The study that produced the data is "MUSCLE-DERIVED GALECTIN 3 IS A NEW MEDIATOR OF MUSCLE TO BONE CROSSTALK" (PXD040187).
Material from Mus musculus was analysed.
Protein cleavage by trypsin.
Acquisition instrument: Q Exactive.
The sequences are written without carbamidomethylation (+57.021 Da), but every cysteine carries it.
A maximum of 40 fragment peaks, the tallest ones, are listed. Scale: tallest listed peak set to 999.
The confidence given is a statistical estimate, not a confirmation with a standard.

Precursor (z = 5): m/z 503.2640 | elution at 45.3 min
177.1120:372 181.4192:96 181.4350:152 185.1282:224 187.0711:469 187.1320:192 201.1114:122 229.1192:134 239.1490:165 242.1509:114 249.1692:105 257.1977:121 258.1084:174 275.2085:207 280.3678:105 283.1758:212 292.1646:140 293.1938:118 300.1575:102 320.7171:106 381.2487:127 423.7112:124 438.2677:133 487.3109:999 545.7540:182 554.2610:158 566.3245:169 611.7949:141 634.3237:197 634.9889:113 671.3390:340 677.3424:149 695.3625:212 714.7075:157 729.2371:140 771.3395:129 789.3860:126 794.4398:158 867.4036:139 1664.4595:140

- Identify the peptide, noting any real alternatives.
  LADALQELRAQHEDQVEQYKK
Match confidence: 0.99

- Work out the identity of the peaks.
  185.1282: b2, 695.3625: y5, 275.2085: y2, 634.3237: y15+++, 258.1084: int ADA, 566.3245: y4, 794.4398: y6, 714.7075: y17+++, 438.2677: y3, 789.3860: b20+++, 257.1977: y2-H2O, 300.1575: b3